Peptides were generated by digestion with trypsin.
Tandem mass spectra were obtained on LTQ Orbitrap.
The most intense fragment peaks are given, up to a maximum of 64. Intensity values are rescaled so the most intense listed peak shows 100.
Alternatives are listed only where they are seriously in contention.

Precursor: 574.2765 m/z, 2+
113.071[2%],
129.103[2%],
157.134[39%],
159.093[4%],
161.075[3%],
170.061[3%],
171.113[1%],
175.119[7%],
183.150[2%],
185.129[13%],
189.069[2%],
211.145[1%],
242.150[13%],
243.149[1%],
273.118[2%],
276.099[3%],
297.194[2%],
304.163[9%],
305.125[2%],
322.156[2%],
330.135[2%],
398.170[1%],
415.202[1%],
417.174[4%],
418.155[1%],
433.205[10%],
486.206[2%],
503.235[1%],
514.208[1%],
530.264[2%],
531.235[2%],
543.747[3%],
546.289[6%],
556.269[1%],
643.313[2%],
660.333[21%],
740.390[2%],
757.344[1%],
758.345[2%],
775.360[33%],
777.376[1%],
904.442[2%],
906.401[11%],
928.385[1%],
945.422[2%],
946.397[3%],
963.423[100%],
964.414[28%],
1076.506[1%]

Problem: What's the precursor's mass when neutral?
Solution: The neutral mass is 1146.538 Da, from (m/z − 1.00728) × 2.

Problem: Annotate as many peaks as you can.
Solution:
- 175.119: y1
- 304.163: y2
- 433.205: y3
- 546.289: y4
- 660.333: y5
- 775.360: y6
- 906.401: y7
- 963.423: y8
- 1076.506: y9
- 185.129: b2
- 242.150: b3
- 322.156: y5-NH3²⁺
- 757.344: y6-H2O
- 946.397: y8-NH3
- 157.134: a2
- 161.075: internal GM-CO
- 171.113: internal LG
- 189.069: internal GM

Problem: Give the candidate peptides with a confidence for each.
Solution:
* ALGMDNIEER 99%